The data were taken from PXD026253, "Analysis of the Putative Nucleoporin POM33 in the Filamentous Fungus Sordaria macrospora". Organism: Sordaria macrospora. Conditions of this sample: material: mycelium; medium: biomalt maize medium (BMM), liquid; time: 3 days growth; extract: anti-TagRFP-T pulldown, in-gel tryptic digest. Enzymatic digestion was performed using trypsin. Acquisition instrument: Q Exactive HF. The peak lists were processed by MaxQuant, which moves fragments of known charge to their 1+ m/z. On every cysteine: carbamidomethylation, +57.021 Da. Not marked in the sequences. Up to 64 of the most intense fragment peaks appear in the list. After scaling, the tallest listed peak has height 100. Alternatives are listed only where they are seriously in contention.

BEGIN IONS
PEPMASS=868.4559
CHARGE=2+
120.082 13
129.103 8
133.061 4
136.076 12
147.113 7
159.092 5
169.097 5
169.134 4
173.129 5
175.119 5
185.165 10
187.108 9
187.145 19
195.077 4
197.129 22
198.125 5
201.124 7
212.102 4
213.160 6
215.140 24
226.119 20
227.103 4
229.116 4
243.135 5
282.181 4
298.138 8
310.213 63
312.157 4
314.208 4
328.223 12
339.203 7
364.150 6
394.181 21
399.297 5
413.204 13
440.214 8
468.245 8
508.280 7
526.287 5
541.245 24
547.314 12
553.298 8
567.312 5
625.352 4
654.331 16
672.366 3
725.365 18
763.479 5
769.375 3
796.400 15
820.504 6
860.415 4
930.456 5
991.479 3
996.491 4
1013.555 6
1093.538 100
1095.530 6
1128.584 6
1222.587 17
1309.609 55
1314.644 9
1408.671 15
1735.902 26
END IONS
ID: LTLVSEPEAAALFCSK
Match confidence: good
Competing matches: none
Molecular formula: C77H126N18O25S | Calculated monoisotopic mass: 1734.8862 Da | Mass error: +6.3 ppm | Share of listed intensity explained: 73% | Cleavages seen: 12 of 15 | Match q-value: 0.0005 | Species: Sordaria macrospora | Neutral mass: 1734.897 Da | Residues the ladder does not order: L1-T2, E8-A9, C14-S15
Explained peaks:
y(1): 147.113
y(3): 394.181
y(4): 541.245
y(5): 654.331
y(6): 725.365
y(7): 796.400
y(9): 996.491
y(10): 1093.538
y(11): 1222.587
y(12): 1309.609
y(13): 1408.671
b(2): 215.140
b(3): 328.223
y(1)-H2O: 129.103
b(2)-H2O: 197.129
b(3)-H2O: 310.213
b(6)-H2O: 625.352
a(2): 187.145
precursor: 1735.902
int VS-H2O: 169.097
int LV-CO: 185.165
int VS: 187.108
int LV: 213.160
int EP: 227.103
int PEA: 298.138
int TLV: 314.208
int VSEP: 413.204
int PEAAA: 440.214
int PEAAAL: 553.298
F immonium: 120.082